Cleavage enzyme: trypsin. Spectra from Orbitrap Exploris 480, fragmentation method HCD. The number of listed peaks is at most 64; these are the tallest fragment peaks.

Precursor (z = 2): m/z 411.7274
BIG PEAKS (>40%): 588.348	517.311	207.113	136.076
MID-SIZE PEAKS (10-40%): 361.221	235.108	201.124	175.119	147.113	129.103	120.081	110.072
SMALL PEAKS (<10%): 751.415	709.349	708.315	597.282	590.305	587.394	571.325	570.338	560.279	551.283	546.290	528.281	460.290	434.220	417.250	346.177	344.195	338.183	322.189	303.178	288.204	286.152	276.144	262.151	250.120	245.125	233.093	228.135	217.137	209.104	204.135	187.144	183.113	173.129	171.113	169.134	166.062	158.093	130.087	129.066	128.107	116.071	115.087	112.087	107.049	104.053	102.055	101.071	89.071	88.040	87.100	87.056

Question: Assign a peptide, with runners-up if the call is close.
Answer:
1. AYAGVVSR (0.99)

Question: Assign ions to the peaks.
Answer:
- 136.08: imm Y
- 588.35: y6
- 207.11: a2
- 517.31: y5
- 235.11: b2
- 175.12: y1
- 361.22: y3
- 101.07: AG-CO internal
- 228.14: AGV internal
- 460.29: y4
- 245.13: y2-NH3
- 158.09: y1-NH3
- 262.15: y2
- 751.42: y7
- 344.20: y3-NH3
- 112.09: imm R-NH3
- 129.07: AG internal
- 571.33: y6-NH3
- 570.34: y6-H2O

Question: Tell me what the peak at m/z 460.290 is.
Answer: m/z 460.290: y4, the last 4 residues (VVSR), charge 1+.